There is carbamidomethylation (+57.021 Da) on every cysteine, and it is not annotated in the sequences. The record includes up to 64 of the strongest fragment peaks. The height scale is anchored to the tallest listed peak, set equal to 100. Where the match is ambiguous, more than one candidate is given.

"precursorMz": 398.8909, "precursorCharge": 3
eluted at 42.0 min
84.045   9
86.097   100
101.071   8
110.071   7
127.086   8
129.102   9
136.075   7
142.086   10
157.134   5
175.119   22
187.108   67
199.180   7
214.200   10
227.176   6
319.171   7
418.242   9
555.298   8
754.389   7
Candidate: DVLLAQHVGSR
Conf.: 99%
Mods: none
Backbone bonds with an ion: 5 of 10
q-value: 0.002
Measured neutral mass: 1193.651 Da
Labelled peaks:
84.045   9 <imm(Q-NH3)>
86.097   100 <imm(L/I)>
101.071   8 <imm(Q)>
110.071   7 <imm(H)>
127.086   8 <?>
129.102   9 <?>
136.075   7 <?>
142.086   10 <?>
157.134   5 <?>
175.119   22 <y1>
187.108   67 <a2>
199.180   7 <internal LL-CO>
214.200   10 <?>
227.176   6 <internal LL>
319.171   7 <y3>
418.242   9 <y4>
555.298   8 <y5>
754.389   7 <y7>

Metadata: The biological material was derived from Microbacterium sp. LEw-1055. Protease for the digest: trypsin. Measured on Q Exactive HF.